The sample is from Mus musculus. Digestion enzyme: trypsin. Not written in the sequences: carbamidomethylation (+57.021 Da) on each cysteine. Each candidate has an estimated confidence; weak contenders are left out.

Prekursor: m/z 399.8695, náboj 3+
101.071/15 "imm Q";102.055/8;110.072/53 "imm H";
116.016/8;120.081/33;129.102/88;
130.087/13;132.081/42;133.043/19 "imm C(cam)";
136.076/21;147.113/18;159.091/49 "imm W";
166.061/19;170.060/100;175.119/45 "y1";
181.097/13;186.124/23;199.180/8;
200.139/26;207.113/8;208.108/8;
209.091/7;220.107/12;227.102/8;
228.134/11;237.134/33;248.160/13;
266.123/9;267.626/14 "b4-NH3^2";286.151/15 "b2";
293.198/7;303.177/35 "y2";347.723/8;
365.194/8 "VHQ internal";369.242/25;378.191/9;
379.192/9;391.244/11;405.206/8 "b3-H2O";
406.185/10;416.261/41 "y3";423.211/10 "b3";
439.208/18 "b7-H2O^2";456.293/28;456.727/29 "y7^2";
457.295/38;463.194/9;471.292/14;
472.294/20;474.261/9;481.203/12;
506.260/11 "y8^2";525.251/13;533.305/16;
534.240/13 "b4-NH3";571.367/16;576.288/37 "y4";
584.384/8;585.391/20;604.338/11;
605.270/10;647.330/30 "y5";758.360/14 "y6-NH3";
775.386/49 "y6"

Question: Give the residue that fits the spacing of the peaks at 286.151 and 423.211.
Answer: The two peaks differ by 137.060; this matches histidine (H), residue mass 137.059.

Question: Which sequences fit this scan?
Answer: WVHQACLQR (0.99)